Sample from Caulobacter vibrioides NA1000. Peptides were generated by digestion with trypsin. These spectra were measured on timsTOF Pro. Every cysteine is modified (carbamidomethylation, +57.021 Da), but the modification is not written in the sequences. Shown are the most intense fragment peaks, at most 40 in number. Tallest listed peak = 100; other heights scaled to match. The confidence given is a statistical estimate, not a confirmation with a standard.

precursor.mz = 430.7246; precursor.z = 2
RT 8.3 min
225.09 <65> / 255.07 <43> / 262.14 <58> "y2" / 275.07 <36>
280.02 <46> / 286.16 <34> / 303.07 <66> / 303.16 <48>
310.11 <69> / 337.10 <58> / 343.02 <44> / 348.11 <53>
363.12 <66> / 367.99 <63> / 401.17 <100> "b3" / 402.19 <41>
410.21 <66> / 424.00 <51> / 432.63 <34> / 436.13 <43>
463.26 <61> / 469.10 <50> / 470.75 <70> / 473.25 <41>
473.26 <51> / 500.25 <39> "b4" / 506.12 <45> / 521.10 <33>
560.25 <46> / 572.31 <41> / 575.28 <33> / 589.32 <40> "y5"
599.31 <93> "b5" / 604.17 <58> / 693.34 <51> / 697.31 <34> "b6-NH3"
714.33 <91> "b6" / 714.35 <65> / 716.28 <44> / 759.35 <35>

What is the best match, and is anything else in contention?
RDEVVDK
Match confidence: 0.95

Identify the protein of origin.
Putative pre-16S rRNA nuclease (CCNA_02521, B8GZJ7), residues 133 to 139.

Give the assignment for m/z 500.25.
The peak at m/z 500.25 is b4: the first 4 residues (RDEV), charge 1+.

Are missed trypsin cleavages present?
Missed sites: 1, after R1.